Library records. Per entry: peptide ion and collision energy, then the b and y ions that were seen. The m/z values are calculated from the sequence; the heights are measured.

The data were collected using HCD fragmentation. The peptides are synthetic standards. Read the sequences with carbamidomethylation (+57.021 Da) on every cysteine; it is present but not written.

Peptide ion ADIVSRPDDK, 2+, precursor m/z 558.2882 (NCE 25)
x=262.140 y=833 [y2]
x=300.155 y=333 [b3]
x=465.256 y=1000 [y8²⁺]
x=522.770 y=167 [y9²⁺]
x=717.353 y=500 [y6]
x=816.421 y=500 [y7]
x=854.437 y=667 [b8]

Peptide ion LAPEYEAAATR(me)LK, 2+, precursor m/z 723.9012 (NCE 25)
x=185.128 y=10 [b2]
x=518.793 y=20 [y9²⁺]
x=531.361 y=20 [y4]
x=602.398 y=20 [y5]
x=631.841 y=1000 [y11²⁺]
x=667.359 y=60 [y12²⁺]
x=673.436 y=40 [y6]
x=744.473 y=40 [y7]
x=873.515 y=40 [y8]
x=1036.579 y=40 [y9]
x=1165.621 y=20 [y10]
x=1262.674 y=30 [y11]

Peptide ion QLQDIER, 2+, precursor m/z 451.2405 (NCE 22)
x=175.119 y=250 [y1]
x=242.150 y=260 [b2]
x=304.162 y=740 [y2]
x=330.669 y=410 [y5²⁺]
x=370.208 y=40 [b3]
x=387.211 y=50 [y6²⁺]
x=417.246 y=380 [y3]
x=485.235 y=10 [b4]
x=532.273 y=1000 [y4]
x=660.331 y=660 [y5]
x=773.415 y=60 [y6]

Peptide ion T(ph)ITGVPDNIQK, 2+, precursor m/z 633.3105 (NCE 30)
x=147.113 y=150 [y1]
x=275.171 y=80 [y2]
x=295.105 y=40 [b2]
x=357.693 y=20 [y6²⁺]
x=388.255 y=20 [y3]
x=396.153 y=30 [b3]
x=453.174 y=20 [b4]
x=502.298 y=70 [y4]
x=617.325 y=10 [y5]
x=714.378 y=1000 [y6]
x=813.446 y=60 [y7]
x=870.468 y=130 [y8]
x=971.516 y=170 [y9]